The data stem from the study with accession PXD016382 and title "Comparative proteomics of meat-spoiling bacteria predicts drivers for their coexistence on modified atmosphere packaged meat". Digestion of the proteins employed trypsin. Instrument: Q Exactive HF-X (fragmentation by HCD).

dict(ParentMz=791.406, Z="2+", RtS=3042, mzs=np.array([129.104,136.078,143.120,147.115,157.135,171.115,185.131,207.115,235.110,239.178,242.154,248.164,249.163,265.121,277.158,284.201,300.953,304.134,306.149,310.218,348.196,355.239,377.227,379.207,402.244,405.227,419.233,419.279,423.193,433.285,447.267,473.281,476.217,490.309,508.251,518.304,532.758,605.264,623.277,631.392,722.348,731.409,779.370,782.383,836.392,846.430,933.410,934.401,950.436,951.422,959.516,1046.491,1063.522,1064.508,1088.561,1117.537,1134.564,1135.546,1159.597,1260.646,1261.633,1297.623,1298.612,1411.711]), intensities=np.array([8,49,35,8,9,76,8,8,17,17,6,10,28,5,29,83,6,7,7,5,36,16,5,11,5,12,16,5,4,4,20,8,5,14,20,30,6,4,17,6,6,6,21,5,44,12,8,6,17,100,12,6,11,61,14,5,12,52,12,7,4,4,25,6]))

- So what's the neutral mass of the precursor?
  Mass (neutral) 1580.797 Da, computed as (m/z − 1.00728) × 2.

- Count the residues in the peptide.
  15 residues in total.

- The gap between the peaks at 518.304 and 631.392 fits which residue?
  A difference of 113.088 is observed; it matches leucine or isoleucine (L/I), residue mass 113.084.

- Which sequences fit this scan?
  AVLYAIN[Deamidated]GGVDEMTK
ID confidence: almost certain

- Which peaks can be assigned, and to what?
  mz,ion
129.10,y(1)-H2O
136.08,imm(Y)
143.12,a(2)
147.12,y(1)
157.14,internal AI-CO
171.12,b(2)
185.13,internal AI
207.12,internal YA-CO
235.11,internal YA
248.16,y(2)
249.16,internal LY-CO
277.16,internal LY
284.20,b(3)
348.20,internal LYA
379.21,y(3)
447.27,b(4)
476.22,y(9)++
490.31,a(5)
508.25,y(4)
518.30,b(5)
532.76,y(10)++
605.26,y(5)-H2O
623.28,y(5)
631.39,b(6)
722.35,y(6)
779.37,y(7)
836.39,y(8)
933.41,y(9)-H2O
934.40,y(9)-NH3
951.42,y(9)
1046.49,y(10)-H2O
1064.51,y(10)
1117.54,y(11)-H2O
1135.55,y(11)
1298.61,y(12)